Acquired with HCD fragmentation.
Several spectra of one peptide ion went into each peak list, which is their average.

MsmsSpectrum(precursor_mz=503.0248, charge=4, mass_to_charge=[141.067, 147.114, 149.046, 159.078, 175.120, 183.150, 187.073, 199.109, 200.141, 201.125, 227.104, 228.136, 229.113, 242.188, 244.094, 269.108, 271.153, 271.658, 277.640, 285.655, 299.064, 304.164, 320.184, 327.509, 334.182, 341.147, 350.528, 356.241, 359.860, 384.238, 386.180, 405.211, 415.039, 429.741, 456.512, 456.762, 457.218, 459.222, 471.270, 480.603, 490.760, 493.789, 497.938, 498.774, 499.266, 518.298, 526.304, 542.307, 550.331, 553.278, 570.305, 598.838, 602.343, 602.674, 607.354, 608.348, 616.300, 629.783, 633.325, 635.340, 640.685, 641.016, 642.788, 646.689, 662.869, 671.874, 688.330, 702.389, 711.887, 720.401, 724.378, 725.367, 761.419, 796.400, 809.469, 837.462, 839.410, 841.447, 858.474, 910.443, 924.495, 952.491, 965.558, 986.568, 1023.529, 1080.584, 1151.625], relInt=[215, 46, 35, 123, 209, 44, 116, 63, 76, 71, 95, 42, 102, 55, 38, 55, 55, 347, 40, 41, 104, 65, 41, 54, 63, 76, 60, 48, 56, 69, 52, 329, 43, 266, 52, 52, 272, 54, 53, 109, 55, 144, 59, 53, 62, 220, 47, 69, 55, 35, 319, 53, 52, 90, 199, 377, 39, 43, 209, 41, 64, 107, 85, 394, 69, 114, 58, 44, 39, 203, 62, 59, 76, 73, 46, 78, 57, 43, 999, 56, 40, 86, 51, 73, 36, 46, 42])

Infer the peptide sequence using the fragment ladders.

The precursor at m/z 503.0248 with charge 4+ has a neutral mass of 2008.070 Da.

y ions: C-terminus first, starting mass water plus a proton (19.018):
y1 175.120: +156.102 = R
y2 304.164: +129.044 = E
y3 405.211: +101.047 = T
y4 518.298: +113.087 = L/I
y5 633.325: +115.027 = D
y6 761.419: +128.094 = K
y7 858.474: +97.055 = P
y8 986.568: +128.094 = K
What remains between the final y ion and the whole peptide (MH+)? 1022.51 = unidentified residues

Here is the b series, read from the N-terminus and starting from a proton (1.007):
b ion 187.073: +186.066 = a gap that may be W, or A + D, or E + G (this step gives no order)
b ion 457.218: +270.145 = a gap that may be N + R (this step gives no order)
b ion 570.305: +113.087 = L/I
b ion 796.400: +226.095 = a gap that may be E + P (this step gives no order)
b ion 910.443: +114.043 = N
b ion 1023.529: +113.086 = L/I
b ion 1151.625: +128.096 = K

Putting the steps together: [gap 186.066][gap 270.145]L[gap 226.095]NLKPKDLTER. This is not a full sequence. Any L could be I.

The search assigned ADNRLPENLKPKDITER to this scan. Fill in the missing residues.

186.066: AD, 186.064 by calculation
270.145: NR, 270.144 by calculation
226.095: PE, 226.095 by calculation
Peptide mass: 2008.070 Da (calculated).

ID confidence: very high
Annotation: 159.078 a_2 | 175.120 y_1 | 187.073 b_2 | 199.109 int. PE-CO | 200.141 int. NL-CO | 227.104 int. PE | 228.136 int. NL | 229.113 b_4^2 | 242.188 int. LK | 244.094 int. EN | 271.153 int. NR | 285.655 b_5^2 | 304.164 y_2 | 334.182 b_6^2 | 341.147 int. PEN | 384.238 int. NRL | 386.180 int. DNR | 405.211 y_3 | 429.741 y_7^2 | 456.512 y_15^4 | 456.762 y_15^4 isotope | 457.218 b_4 | 480.603 y_12^3 | 493.789 y_8^2 | 497.938 b_13^3 | 498.774 parent-NH3^4 | 499.266 int. DNRL | 518.298 y_4 | 542.307 a_5 | 550.331 y_9^2 | 553.278 b_5-NH3 | 570.305 b_5 | 598.838 y_10-NH3^2 | 607.354 y_10^2 | 608.348 y_15^3 | 616.300 y_5-NH3 | 633.325 y_5 | 646.689 y_16^3 | 662.869 y_11-H2O^2 | 671.874 y_11^2 | 711.887 y_12-NH3^2 | 720.401 y_12^2 | 761.419 y_6 | 796.400 b_7 | 841.447 y_7-NH3 | 858.474 y_7 | 910.443 b_8 | 986.568 y_8 | 1023.529 b_9 | 1151.625 b_10